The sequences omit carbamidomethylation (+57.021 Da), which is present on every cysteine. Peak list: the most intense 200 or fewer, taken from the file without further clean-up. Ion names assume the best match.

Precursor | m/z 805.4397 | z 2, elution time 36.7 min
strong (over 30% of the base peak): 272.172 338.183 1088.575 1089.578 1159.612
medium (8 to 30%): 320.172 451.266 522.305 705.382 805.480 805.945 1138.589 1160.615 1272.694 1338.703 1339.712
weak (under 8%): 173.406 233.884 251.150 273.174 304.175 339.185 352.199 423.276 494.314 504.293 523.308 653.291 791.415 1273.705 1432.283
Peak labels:
ion	m/z
y2	272.17
y10	1088.58
y11	1159.61
y12	1272.69
y13^2	705.38
b3	338.18
b4	451.27
b5	522.31
b13	1338.70
b3-H2O	320.17
b5-H2O	504.29
int HL	251.15
int THL	352.20
y2 iso1	273.17
b3 iso1	339.19
b5 iso1	523.31
y10 iso1	1089.58
y11 iso1	1160.62
y12 iso1	1273.71
b13 iso1	1339.71
Interpretation: VTHLAPSLAVSFDPR
Conf.: fairly high, 90%
Alternatives: n/a
Molecular formula: C73H116N20O21
Calculated monoisotopic mass: 1608.8624 Da
Precursor mass error: +1.5 ppm
Cleavages seen: 5 of 14
Taxon: Ferrimicrobium acidiphilum
Observed mass: 1608.865 Da
Order taken from the database: V1-T2, P6-D13, P14-R15

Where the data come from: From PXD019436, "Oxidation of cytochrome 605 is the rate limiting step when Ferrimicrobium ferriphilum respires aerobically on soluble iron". This sample is of Ferrimicrobium acidiphilum DSM 19497 origin. Sample conditions: strain: DSM 19497; material: cells. Digestion enzyme: trypsin. Mass spectrometer Orbitrap Fusion, fragmentation HCD.